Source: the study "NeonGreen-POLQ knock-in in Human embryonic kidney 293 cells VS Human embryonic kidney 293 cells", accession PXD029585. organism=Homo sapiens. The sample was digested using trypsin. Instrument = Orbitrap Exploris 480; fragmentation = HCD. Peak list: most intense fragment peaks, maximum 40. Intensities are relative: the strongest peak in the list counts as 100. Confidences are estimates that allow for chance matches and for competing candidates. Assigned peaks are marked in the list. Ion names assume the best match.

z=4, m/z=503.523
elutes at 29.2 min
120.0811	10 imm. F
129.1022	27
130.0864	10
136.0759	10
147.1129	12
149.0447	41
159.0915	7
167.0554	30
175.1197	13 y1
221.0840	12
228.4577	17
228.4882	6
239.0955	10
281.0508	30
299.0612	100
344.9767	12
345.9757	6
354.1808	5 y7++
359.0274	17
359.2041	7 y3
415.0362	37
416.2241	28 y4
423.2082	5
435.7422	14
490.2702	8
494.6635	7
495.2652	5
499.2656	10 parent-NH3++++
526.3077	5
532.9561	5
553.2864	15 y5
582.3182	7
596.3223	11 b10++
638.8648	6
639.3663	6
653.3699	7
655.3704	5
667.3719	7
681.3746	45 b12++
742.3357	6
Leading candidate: RLFSHPREPALGPHGPSR 90%
Chemical formula: C89H139N31O23; Theoretical neutral mass: 2010.0660 Da; Backbone bonds with an ion: 7 of 17; Protein: Isoform 2 of Ribonucleoprotein PTB-binding 1 (RAVER1, Q8IY67-2); Position in protein: 596-613; Order taken from the database: R1-A10, P16-S17